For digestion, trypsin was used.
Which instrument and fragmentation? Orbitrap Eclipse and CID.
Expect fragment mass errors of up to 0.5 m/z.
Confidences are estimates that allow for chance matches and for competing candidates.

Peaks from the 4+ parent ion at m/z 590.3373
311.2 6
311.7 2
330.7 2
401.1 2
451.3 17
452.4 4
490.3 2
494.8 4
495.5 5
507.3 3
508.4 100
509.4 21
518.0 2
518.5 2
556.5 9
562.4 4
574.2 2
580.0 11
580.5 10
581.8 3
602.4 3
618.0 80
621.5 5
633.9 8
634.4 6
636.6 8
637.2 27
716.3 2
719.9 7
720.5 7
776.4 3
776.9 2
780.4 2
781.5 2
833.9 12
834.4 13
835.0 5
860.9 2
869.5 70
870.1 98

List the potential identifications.
[TMTpro]-QQVVEAHAVGDLDALGK[TMTpro] (99%)

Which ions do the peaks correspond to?
y1 +K[TMTpro] 451.3, y2 +G 508.4, y3 +L 621.5, y3^2+ 311.2, b9^2+ 633.9, b11^2+ +GD 719.9, b12^2+ +L 776.4, b13^2+ +D 834.4, b14^2+ +A 869.5, y1 isotope 452.4, y2 isotope 509.4